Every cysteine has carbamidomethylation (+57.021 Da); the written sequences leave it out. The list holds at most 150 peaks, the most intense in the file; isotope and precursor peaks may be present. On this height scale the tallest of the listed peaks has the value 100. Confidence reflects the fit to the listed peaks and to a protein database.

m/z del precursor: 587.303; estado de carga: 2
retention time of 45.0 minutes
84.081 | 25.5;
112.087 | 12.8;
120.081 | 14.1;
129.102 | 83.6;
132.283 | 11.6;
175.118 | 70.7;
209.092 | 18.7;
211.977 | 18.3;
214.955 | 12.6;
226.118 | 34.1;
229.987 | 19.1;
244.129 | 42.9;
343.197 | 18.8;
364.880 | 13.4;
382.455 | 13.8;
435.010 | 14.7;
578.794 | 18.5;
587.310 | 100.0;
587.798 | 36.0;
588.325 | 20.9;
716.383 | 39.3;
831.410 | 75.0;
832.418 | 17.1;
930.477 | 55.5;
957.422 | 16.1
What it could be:
#1 DKVDQLYHR 98%
Modified residues: none | Formula: C51H80N16O16 | Theoretical neutral mass: 1172.5938 Da | Explained intensity: 51% | Backbone bonds with an ion: 4 of 8 | Observed mass: 1172.591 Da | Order not fixed by the main ion series: D1-K2, Q5-H8
Interpreted peaks:
* 84.081 = K-NH3 immonium
* 112.087 = R-NH3 immonium
* 175.118 = y(1)+
* 226.118 = b(2)-H2O+
* 244.129 = b(2)+
* 343.197 = b(3)+
* 578.794 = parent-NH3++
* 716.383 = y(5)+
* 831.410 = y(6)+
* 832.418 = y(6)+ 13C
* 930.477 = y(7)+

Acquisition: Species in the dataset: Leishmania tarentolae and Trypanosoma cruzi cruzi. enzyme=trypsin. Instrument = Q Exactive.